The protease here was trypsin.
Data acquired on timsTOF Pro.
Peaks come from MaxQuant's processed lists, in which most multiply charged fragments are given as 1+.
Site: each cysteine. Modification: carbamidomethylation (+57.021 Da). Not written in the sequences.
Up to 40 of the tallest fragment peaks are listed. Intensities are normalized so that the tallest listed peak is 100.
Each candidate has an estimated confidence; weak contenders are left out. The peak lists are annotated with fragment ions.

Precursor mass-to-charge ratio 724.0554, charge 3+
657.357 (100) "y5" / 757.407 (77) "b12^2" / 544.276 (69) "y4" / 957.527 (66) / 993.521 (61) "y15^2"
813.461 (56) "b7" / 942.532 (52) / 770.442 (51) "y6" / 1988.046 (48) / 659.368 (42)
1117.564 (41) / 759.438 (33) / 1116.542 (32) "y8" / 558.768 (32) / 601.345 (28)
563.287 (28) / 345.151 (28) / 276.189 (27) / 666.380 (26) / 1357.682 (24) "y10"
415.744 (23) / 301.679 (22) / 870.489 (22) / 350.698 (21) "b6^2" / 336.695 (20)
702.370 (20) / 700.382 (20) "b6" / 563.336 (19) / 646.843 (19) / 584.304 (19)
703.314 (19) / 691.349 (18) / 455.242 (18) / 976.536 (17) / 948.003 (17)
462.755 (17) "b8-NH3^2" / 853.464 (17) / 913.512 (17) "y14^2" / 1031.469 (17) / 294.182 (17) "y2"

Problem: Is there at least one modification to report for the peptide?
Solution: No reportable modification.

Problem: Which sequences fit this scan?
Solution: ALCIKNIQLCWILSYFK (almost certain, 99%)

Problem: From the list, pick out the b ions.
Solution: b6, b7 and b12.

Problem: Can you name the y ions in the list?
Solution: y2, y4, y5, y6, y8, y10, y14 and y15.

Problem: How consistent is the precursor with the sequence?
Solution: With a calculated m/z of 724.0566, the error comes to -1.6 ppm.

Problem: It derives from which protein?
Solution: Serine protease inhibitor Kazal-type 8 (Spink8, Q09TK9), residues 42 to 58.